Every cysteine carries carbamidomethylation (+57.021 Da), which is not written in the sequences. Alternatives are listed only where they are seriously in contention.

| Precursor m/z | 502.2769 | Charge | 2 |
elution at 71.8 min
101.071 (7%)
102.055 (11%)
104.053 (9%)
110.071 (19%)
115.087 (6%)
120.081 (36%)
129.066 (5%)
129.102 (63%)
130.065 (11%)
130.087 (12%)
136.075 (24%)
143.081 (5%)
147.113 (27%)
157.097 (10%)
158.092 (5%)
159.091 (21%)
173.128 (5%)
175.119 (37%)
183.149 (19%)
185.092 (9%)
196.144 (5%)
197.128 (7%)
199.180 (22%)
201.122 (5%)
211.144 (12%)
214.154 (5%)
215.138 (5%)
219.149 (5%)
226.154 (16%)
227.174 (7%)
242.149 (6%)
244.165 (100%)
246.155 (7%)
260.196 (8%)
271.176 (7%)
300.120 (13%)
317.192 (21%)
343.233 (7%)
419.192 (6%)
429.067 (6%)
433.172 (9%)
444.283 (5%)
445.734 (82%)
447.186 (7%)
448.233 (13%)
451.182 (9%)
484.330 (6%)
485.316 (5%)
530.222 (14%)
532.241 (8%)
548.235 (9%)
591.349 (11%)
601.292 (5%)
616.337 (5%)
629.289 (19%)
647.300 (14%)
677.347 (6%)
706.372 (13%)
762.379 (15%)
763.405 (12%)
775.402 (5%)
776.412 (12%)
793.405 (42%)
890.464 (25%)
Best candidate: LPSDFTVPK
Match probability: 0.99
Runners-up: none
PTMs: none
Calculated monoisotopic mass: 1002.5386 Da
Precursor error: +0.6 ppm
Intensity explained: 58%
Bonds covered: 8 of 8
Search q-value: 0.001
Neutral mass: 1002.539 Da
Order not shown by the fragments: none
Explained peaks: y2 at 244.165; y8 2+ at 445.734; y1-H2O at 129.102; y7 at 793.405; imm(F) at 120.081; y1 at 147.113; y8 at 890.464; a2 at 183.149; y2-H2O at 226.154; int PSDFTV at 647.300; int PSD at 300.120; y6 at 706.372; b2 at 211.144; y1-NH3 at 130.087; y5 at 591.349; int PS-CO at 157.097; int PSDFT at 548.235; int PS at 185.092; int SDFT at 451.182; y3 at 343.233; int VP at 197.128; int PSDF at 447.186; int TV-CO at 173.128; y7-H2O at 775.402; y4 at 444.283; int TV at 201.122

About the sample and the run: Organisms in this study: Mus musculus and Rattus norvegicus. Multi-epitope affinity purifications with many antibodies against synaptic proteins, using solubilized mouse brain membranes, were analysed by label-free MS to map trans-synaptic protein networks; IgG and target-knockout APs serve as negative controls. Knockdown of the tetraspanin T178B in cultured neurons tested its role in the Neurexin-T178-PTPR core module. Digestion was done with trypsin. Fragmentation technique: HCD.